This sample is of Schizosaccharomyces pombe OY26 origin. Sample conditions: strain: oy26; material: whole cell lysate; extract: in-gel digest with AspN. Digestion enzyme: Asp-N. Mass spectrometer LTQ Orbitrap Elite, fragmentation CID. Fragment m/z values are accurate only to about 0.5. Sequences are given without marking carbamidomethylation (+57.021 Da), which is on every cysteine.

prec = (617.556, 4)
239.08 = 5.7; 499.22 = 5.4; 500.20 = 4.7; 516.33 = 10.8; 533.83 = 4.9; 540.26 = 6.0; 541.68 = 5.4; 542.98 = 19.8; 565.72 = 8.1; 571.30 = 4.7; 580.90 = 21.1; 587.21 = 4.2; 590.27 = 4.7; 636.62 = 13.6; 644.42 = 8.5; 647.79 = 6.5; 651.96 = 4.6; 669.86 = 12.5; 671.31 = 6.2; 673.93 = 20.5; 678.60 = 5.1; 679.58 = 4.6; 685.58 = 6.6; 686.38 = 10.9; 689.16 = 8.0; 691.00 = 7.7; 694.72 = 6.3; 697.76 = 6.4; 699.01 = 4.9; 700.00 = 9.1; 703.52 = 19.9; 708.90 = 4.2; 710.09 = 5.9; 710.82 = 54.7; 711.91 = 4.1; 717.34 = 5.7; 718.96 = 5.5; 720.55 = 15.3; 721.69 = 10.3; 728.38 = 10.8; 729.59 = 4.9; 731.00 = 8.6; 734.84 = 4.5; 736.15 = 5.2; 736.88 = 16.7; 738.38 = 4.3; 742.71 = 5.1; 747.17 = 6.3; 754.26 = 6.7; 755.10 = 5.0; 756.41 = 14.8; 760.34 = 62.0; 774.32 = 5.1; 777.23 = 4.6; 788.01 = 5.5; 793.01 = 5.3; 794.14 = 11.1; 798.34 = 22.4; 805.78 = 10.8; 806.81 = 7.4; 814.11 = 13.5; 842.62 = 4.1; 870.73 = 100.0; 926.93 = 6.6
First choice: DEDVEKRFEAYGWNIVRVANG
Estimated confidence: 99%
Modified residues: none
Chemical formula: C109H163N31O35
Explained intensity: 40%
Protein's organism: Schizosaccharomyces pombe
Measured neutral mass: 2466.195 Da
Order not shown by the fragments: D1-G12, R17-A19, N20-G21
Peak assignments: y5 at 516.33, b13+++ or y10++ at 542.98, b14+++ at 580.90, b17+++ or y18+++ at 703.52, b12++ at 720.55, y7 at 728.38, b19+++ at 760.34, y14++ or b20+++ at 798.34, y8 at 842.62, b14++ at 870.73, b15++ at 926.93